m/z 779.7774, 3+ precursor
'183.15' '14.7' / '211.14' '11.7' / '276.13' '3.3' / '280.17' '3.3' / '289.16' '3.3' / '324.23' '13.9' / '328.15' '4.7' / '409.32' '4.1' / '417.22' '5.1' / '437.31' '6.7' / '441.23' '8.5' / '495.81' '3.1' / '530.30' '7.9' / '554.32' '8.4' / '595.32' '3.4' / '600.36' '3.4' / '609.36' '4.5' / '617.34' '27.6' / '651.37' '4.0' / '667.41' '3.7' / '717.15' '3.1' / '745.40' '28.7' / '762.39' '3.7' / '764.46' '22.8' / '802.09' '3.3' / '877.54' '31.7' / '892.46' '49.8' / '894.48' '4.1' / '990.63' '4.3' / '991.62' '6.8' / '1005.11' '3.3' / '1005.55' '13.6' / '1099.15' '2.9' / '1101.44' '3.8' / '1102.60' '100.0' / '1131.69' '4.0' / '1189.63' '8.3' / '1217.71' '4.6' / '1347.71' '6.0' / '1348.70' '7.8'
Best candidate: IPIIPTELIGTSPLFQSIQNR (prob. 99%)
PTMs: none
Theoretical neutral mass: 2336.3104 Da
Mass error: -0.0 ppm
Intensity explained: 87%
Cleavages seen: 15 of 20
From protein: Mediator of replication checkpoint protein 1 (MRC1, P25588)
Observed mass: 2336.310 Da
Stretches of unproven order: I1-P2, P5-E7, G10-T11, N20-R21
Peaks accounted for: 183.15 (a2+); 211.14 (b2+); 276.13 (int. FQ); 289.16 (y2+); 324.23 (b3+); 328.15 (int. PTE); 409.32 (a4+); 417.22 (y3+); 437.31 (b4+); 441.23 (int. IPTE); 530.30 (y4+); 554.32 (int. PTELI); 595.32 (y10++); 617.34 (y5+); 651.37 (int. PIIPTE); 745.40 (y6+); 764.46 (b7+); 877.54 (b8+); 892.46 (y7+); 990.63 (b9+); 1005.55 (y8+); 1102.60 (y9+); 1189.63 (y10+); 1217.71 (b12-H2O+); 1347.71 (y12+)

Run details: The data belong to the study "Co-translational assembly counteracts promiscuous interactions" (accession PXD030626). Sample from Saccharomyces cerevisiae. The sample: material: affinity pull-down eluate. The protein sample was treated with trypsin for digestion. Instrument used: Orbitrap Fusion Lumos. The software merged each recognised isotope cluster into one peak at charge 1.